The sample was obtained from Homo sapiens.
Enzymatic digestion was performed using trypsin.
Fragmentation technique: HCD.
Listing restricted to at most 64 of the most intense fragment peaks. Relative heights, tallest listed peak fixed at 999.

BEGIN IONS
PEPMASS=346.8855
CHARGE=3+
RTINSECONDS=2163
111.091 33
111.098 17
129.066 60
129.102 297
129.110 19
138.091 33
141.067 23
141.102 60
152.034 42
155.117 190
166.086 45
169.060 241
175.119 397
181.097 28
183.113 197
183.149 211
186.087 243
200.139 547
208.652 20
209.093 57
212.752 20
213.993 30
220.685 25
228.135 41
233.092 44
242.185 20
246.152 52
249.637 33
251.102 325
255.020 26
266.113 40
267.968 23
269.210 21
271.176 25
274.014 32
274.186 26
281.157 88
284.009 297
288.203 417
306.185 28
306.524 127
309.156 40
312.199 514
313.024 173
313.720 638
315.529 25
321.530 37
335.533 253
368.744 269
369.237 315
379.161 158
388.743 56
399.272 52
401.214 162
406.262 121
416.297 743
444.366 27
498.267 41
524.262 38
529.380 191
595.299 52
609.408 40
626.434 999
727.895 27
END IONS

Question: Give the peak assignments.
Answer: {"175.119": "y1", "288.203": "y2", "416.297": "y3", "208.652": "y3 2+", "529.380": "y4", "626.434": "y5", "313.720": "y5 2+", "406.262": "y7 2+", "228.135": "b2", "271.176": "y2-NH3", "399.272": "y3-NH3", "609.408": "y5-NH3", "369.237": "y6-NH3 2+", "200.139": "a2", "186.087": "internal GQ", "242.185": "internal IK"}

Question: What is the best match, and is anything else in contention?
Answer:
- NLGQPIKIR (confident, 99%)

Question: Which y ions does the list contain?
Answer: y1, y2, y3, y4, y5 and y7.